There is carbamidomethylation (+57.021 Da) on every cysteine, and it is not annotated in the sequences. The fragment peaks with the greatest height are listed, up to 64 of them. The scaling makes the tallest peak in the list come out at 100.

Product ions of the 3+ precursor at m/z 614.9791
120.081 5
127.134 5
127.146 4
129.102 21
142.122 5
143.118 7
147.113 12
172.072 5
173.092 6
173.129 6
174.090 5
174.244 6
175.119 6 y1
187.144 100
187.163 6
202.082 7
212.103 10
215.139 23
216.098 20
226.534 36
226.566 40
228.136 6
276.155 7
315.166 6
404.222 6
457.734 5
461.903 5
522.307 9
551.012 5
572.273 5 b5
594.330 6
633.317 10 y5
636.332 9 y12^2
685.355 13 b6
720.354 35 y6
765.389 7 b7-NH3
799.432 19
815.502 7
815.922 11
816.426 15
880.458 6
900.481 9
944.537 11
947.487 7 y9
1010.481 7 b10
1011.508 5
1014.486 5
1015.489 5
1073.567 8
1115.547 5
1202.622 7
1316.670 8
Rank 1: KVNDDLPNGGLSSEELR, probability 90%
Monoisotopic mass: 1841.9119 Da; Error: +1.9 ppm; Intensity explained: 17%; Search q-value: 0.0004; Protein: Uncharacterized protein (FOMPIDRAFT_130886, S8DUT2)

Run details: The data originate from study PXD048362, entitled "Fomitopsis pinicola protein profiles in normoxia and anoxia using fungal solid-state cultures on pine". Source organism: Fomitopsis pinicola. Proteins were subjected to digestion with trypsin. These spectra were measured on Orbitrap Exploris 480.